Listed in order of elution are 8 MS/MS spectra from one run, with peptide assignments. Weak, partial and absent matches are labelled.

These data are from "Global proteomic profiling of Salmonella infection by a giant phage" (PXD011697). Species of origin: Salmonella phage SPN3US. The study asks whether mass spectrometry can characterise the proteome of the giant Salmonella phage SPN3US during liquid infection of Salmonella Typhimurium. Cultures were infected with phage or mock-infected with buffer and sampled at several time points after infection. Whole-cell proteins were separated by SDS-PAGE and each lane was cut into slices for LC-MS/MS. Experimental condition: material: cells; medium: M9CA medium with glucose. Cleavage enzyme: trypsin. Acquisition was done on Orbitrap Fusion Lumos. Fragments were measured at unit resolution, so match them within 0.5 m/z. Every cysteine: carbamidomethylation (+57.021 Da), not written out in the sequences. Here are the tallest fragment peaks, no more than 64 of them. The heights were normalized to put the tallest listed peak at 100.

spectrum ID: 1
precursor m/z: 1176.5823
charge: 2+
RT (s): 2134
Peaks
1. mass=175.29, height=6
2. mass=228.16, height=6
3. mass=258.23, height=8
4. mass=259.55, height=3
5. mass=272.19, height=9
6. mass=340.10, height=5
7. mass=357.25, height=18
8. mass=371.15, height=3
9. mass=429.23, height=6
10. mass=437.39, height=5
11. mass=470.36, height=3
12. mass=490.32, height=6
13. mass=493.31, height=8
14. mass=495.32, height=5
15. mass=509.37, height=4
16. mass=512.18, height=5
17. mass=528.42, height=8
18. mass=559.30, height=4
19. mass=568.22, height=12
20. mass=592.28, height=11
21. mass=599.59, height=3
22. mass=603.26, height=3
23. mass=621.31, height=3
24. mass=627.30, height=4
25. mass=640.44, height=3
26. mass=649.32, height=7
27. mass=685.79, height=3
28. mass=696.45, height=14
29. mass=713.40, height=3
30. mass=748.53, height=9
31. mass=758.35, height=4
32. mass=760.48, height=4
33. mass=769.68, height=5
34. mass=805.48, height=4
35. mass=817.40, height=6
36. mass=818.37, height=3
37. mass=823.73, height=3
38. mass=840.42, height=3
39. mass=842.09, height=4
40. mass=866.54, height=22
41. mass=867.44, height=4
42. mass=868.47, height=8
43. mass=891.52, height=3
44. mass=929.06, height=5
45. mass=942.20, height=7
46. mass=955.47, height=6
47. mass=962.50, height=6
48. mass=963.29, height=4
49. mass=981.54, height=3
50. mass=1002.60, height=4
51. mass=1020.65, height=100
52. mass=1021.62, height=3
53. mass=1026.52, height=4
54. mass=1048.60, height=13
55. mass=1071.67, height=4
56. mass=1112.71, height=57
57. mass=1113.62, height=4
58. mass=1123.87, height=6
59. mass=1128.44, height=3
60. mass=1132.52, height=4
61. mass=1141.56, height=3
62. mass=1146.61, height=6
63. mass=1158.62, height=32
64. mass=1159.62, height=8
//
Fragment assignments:
175.29,y(1) +R
272.19,y(2) +P
568.22,y(5) +PAQ
696.45,y(6) +Q
868.47,y(8) +GD
955.47,y(9) +S
1026.52,y(10) +A
891.52,y(17)^2+
228.16,b(2) +VQ
357.25,b(3) +E
470.36,b(4) +I
340.10,b(3)-17
981.54,b(9)-18
First choice: VQEITADNKQQAASGDQPAQPR
Probability: 0.90
Formula: C96H158N32O37
Bonds covered: 11 of 21

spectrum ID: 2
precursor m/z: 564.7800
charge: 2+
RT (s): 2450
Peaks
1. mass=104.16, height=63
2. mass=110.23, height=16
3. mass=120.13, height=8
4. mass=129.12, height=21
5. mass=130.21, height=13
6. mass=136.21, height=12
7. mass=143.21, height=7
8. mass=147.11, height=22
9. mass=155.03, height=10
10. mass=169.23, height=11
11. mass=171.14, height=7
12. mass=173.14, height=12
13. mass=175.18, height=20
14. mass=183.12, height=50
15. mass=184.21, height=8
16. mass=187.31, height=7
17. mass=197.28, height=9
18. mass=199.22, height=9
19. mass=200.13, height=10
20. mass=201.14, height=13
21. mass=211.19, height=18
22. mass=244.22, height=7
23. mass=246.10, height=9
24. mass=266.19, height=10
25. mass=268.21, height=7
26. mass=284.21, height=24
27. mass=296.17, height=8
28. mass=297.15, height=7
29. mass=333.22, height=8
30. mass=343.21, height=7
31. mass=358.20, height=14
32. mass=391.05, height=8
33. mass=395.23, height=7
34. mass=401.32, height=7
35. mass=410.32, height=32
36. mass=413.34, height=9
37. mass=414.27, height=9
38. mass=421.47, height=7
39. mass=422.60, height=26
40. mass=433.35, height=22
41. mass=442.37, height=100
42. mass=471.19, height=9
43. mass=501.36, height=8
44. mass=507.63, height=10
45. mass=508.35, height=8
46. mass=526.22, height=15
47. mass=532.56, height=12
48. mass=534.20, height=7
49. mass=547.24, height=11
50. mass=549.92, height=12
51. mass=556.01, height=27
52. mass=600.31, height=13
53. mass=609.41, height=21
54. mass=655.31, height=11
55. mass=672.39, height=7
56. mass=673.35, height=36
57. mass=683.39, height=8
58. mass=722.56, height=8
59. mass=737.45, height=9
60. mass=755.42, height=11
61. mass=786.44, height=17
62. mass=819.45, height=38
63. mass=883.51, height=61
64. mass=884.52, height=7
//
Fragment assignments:
147.11,y(1) +K
284.21,y(2) +H
413.34,y(3) +E
526.22,y(4) +I
673.35,y(5) +M(ox)
786.44,y(6) +I
883.51,y(7) +P
442.37,y(7)^2+
246.10,b(3) +GGM
343.21,b(4) +P
129.12,y(1)-18
266.19,y(2)-18
395.23,y(3)-18
508.35,y(4)-18
655.31,y(5)-18
556.01,precursor-18^2+
104.16,imm. M
110.23,imm. H
884.52,y(7) iso1
First choice: GGMPIM(ox)IEHK
Probability: 0.99
Formula: C48H81N13O14S2
Bonds covered: 7 of 9

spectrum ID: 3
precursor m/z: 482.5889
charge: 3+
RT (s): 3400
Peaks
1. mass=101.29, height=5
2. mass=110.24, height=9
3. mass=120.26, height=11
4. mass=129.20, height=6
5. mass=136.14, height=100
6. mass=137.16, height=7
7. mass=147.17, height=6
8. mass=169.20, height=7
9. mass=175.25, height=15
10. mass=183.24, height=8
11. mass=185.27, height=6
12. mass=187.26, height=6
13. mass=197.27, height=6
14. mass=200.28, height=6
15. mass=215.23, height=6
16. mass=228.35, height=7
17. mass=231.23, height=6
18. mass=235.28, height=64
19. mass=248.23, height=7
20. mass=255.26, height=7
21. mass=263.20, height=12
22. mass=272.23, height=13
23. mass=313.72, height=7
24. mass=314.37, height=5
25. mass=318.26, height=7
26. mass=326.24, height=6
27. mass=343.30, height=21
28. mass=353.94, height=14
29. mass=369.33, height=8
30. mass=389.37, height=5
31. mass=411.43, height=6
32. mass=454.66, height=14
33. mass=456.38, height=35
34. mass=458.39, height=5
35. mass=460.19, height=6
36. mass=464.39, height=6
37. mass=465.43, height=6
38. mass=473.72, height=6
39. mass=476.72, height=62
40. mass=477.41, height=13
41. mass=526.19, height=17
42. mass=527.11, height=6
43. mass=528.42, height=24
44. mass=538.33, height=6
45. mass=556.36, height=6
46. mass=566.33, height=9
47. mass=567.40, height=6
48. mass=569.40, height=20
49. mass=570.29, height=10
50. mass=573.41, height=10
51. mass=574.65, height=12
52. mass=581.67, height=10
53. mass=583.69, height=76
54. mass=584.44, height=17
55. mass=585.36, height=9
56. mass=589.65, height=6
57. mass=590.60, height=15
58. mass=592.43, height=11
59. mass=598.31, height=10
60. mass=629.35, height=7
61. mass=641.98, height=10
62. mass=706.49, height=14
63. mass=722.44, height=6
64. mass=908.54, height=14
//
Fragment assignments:
175.25,y(1) +R
272.23,y(2) +P
343.30,y(3) +A
456.38,y(4) +I
569.40,y(5) +I
706.49,y(6) +H
353.94,y(6)^2+
411.43,y(7)^2+ +D
908.54,y(8) +S
454.66,y(8)^2+
528.42,y(9)^2+ +F
592.43,y(10)^2+ +Q
641.98,y(11)^2+ +V
263.20,b(2) +YV
538.33,b(4) +QF
255.26,y(2)-17
326.24,y(3)-17
235.28,a(2)
476.72,precursor-18^3+
110.24,imm. H
120.26,imm. F
136.14,imm. Y
570.29,y(5) iso1
First choice: YVQFSDHIIAPR
Probability: 0.99
Formula: C67H100N18O18
Bonds covered: 11 of 11

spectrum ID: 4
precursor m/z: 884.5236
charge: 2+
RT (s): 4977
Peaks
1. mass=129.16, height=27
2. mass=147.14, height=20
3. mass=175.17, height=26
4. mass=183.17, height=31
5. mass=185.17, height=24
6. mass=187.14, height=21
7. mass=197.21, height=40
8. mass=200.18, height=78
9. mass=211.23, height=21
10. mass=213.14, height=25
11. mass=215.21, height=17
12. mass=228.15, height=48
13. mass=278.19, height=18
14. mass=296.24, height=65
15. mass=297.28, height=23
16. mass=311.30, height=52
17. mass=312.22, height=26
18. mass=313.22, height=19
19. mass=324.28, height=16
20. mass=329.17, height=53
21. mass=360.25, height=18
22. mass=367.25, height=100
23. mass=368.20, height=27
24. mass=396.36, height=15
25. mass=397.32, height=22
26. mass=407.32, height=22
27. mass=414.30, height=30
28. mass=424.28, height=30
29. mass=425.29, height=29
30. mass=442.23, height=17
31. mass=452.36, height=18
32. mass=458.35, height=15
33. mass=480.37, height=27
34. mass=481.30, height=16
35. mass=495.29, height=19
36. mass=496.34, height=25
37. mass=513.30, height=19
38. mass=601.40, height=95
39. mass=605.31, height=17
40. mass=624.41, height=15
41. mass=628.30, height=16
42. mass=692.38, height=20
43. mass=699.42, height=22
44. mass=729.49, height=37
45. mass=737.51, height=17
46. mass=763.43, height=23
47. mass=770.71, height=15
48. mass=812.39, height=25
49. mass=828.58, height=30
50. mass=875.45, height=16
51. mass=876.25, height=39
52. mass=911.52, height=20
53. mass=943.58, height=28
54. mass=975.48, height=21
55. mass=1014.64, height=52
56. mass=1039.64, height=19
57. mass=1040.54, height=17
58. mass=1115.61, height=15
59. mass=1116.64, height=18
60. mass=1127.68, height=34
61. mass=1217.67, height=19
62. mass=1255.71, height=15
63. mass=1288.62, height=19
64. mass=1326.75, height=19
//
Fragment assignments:
147.14,y(1) +K
278.19,y(2) +M
601.40,y(5) +PLL
729.49,y(6) +K
828.58,y(7) +V
943.58,y(8) +D
1014.64,y(9) +A
1127.68,y(10) +L
1255.71,y(11) +Q
628.30,y(11)^2+
1326.75,y(12) +A
228.15,b(2) +QV
329.17,b(3) +T
442.23,b(4) +I
513.30,b(5) +A
1039.64,b(10)
129.16,y(1)-18
211.23,b(2)-17
424.28,b(4)-18
495.29,b(5)-18
496.34,b(5)-17
624.41,b(6)-17
737.51,b(7)-17
200.18,a(2)
414.30,a(4)
875.45,precursor-18^2+
First choice: QVTIAQLADVKPLLMK
Probability: 0.99
Formula: C80H142N20O22S
Bonds covered: 12 of 15

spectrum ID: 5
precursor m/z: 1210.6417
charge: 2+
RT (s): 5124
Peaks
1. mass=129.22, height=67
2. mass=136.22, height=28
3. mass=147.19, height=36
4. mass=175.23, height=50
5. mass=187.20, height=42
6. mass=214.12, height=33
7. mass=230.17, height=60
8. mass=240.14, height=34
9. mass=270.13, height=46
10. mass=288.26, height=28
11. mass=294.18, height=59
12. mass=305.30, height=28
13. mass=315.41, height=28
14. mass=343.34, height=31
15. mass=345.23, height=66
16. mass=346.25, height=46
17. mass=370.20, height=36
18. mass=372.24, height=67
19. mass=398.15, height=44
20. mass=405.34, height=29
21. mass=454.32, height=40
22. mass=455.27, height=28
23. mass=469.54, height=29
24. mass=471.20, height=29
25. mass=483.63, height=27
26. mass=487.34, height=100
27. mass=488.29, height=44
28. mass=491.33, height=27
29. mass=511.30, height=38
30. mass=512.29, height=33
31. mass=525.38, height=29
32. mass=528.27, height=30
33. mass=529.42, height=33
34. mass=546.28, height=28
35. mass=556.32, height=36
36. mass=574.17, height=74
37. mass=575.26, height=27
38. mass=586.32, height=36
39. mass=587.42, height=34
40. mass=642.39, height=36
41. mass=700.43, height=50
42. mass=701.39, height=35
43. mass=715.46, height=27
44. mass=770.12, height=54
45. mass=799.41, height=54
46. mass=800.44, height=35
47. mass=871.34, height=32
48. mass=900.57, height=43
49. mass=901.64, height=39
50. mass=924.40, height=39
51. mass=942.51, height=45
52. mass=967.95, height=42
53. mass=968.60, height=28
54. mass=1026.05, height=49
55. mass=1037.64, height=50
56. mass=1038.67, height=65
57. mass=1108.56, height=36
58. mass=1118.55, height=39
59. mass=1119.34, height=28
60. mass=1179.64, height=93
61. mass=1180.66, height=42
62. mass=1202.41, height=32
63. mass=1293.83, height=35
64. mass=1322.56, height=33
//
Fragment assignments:
175.23,y(1) +R
288.26,y(2) +L
345.23,y(3) +G
700.43,y(6) +ILE
799.41,y(7) +V
900.57,y(8) +T
1037.64,y(9) +H
1108.56,y(10) +A
1179.64,y(11) +A
372.24,b(3) +KQD
487.34,b(4) +D
574.17,b(5) +S
871.34,b(8) +PVT
942.51,b(9) +A
240.14,b(2)-17
924.40,b(9)-18
546.28,a(5)
488.29,b(4) iso1
575.26,b(5) iso1
800.44,y(7) iso1
1180.66,y(11) iso1
First choice: KQDDSPVTAADIAAHTVILEGLR
Probability: 0.99
Formula: C104H174N30O36
Bonds covered: 14 of 22

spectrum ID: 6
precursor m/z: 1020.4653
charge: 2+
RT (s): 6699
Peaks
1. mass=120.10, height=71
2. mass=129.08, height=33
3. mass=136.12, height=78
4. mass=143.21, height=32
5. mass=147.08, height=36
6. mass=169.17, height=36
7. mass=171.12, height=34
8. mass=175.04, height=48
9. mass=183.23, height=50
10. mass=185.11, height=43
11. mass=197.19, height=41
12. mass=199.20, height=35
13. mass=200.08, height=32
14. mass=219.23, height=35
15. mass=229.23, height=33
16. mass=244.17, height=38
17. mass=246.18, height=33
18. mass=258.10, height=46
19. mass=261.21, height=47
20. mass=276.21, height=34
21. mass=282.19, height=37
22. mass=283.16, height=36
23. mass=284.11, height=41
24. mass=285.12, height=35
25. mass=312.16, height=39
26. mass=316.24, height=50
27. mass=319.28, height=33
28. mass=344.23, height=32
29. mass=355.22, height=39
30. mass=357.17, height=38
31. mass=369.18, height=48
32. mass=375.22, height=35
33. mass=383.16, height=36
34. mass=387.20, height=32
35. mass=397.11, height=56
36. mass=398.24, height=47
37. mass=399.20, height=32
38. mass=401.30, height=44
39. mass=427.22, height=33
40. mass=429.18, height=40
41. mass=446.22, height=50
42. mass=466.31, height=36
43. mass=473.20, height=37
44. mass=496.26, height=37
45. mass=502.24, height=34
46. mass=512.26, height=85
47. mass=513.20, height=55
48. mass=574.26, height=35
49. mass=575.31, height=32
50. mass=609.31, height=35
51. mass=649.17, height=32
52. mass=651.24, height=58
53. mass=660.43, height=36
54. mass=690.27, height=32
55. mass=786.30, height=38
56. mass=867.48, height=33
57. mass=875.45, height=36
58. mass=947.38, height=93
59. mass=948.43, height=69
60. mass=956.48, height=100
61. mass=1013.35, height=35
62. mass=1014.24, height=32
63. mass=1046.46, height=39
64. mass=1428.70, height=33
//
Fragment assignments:
175.04,y(1) +R
319.28,y(3) +SG
466.31,y(4) +F
651.24,y(6) +GQ
1013.35,y(9) +FTN
496.26,b(4)
609.31,b(5) +I
120.10,imm. F
First choice: YSMNISMSLFTNGQFSGR
Probability: 0.90
Formula: C88H134N24O28S2
Bonds covered: 7 of 17

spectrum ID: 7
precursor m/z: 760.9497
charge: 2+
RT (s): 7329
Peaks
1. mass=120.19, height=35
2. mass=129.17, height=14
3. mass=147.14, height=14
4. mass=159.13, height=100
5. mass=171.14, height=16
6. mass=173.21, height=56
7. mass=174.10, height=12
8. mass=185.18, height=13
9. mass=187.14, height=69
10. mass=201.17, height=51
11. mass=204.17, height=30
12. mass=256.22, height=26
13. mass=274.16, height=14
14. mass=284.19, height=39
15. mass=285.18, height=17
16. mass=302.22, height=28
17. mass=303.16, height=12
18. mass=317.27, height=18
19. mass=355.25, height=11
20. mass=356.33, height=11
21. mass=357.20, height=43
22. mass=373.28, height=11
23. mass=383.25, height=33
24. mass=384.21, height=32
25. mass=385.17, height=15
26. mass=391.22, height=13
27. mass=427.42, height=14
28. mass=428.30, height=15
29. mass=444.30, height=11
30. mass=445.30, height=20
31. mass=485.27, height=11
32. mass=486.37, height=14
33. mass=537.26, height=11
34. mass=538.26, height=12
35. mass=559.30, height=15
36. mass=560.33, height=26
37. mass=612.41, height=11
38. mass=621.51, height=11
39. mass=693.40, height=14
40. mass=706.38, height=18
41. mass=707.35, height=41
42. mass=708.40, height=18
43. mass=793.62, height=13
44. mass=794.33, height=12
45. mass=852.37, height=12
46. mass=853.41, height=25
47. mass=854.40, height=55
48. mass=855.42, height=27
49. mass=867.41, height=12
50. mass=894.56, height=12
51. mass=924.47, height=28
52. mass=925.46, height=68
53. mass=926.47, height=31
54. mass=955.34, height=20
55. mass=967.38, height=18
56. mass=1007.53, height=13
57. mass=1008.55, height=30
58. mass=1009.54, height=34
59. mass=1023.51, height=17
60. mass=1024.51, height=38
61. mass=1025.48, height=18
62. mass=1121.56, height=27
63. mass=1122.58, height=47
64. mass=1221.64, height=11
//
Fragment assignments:
147.14,y(1) +K
373.28,y(3) +LL
444.30,y(4) +A
1007.53,y(9)
201.17,b(2) +SL
302.22,b(3) +T
129.17,y(1)-18
355.25,y(3)-18
284.19,b(3)-18
383.25,b(4)-18
173.21,a(2)
274.16,a(3)
486.37,a(5)
120.19,imm. F
First choice: SLTVLDTVFTALLK
Probability: 0.90
Formula: C71H121N15O21
Bonds covered: 6 of 13

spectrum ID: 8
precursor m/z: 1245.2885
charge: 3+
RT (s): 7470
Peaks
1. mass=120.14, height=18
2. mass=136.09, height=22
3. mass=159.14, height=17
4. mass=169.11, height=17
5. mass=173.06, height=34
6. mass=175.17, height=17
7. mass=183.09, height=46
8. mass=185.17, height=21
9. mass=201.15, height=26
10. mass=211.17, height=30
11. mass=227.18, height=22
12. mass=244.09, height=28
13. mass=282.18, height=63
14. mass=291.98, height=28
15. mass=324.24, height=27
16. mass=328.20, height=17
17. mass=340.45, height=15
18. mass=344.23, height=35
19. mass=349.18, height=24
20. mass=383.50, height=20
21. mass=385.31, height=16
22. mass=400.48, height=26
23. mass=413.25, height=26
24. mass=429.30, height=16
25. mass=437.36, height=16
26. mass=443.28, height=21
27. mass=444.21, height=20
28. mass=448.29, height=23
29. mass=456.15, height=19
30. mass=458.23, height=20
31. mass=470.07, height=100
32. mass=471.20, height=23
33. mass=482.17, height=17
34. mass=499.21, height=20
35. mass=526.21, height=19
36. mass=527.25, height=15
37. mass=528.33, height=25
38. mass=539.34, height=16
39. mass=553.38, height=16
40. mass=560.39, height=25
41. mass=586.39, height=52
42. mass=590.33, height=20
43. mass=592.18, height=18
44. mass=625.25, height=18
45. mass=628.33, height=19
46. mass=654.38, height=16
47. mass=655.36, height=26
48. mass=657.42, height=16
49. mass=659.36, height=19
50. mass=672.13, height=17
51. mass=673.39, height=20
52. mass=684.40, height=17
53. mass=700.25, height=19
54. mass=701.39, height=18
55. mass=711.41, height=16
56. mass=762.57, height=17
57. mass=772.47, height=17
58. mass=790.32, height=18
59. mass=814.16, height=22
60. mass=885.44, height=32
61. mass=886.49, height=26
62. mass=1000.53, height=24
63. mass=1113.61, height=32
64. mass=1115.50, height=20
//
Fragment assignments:
244.09,y(2) +PK
499.21,y(4) +VR
586.39,y(5) +S
701.39,y(6) +D
885.44,y(8) +AI
1000.53,y(9) +D
1113.61,y(10) +I
201.15,b(2) +VT
413.25,b(4) +VI
528.33,b(5) +D
790.32,b(7) +DF
684.40,y(6)-17
183.09,b(2)-18
282.18,b(3)-18
173.06,a(2)
385.31,a(4)
120.14,imm. F
136.09,imm. Y
First choice: VTVIDDFITPDNVAGYM(ox)NAGFTYVIDAIDSVRPK picked at isotope +1
Probability: 0.80
Other possibilities: VTVIDDFITPDNVAGYM(ox)DAGFTYVIDAIDSVRPK (confidence 0.10)